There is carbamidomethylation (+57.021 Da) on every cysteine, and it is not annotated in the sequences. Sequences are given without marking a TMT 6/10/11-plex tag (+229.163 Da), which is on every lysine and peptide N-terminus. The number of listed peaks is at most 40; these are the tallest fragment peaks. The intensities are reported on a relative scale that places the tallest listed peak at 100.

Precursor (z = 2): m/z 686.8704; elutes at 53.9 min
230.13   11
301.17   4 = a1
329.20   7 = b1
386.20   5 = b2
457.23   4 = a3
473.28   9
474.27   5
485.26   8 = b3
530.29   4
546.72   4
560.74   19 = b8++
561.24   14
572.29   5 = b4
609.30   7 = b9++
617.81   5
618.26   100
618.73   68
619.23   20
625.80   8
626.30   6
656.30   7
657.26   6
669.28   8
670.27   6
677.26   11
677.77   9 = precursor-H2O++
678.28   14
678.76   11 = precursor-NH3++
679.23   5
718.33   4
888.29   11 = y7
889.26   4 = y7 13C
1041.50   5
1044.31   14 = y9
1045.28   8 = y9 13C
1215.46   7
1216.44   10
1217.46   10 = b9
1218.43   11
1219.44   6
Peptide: VGVSMFNRPH
Estimated confidence: 0.99
Modified residues: only the fixed ones
Chemical formula: C58[13C]4H98N17[15N]O15S
Precursor error: -1.6 ppm
Intensity explained: 26%
Bond coverage: 6 of 9
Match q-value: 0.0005
Source protein: Transmembrane protein 14C (TMEM14C, Q9P0S9)
Taxon: Homo sapiens
Precursor neutral mass: 1371.726 Da
Residues the ladder does not order: M5-R8

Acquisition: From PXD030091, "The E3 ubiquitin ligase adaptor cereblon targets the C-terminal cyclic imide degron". The study covers Homo sapiens and Bos taurus. Sample conditions: strain: MM.1S; material: cells. The proteins were cleaved with trypsin. Spectra were recorded on Orbitrap Fusion Lumos using CID fragmentation. Fragment masses are of low resolution, good to about 0.5 m/z.